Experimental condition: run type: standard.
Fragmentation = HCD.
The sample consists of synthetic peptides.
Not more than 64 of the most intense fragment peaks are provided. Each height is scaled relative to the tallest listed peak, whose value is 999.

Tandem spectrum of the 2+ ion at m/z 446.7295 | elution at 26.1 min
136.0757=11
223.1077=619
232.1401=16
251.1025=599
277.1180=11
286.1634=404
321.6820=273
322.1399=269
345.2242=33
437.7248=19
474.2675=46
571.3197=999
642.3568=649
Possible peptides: {"SYAPELGR": "99%"}
Modified residues: none
Error: -0.7 ppm
Order not shown by the fragments: S1-Y2, G7-R8
Peaks accounted for: Y immonium (136.0757), a2 (223.1077), y2 (232.1401), b2 (251.1025), y5++ (286.1634), y6++ (321.6820), b3 (322.1399), y3 (345.2242), parent-H2O++ (437.7248), y4 (474.2675), y5 (571.3197), y6 (642.3568)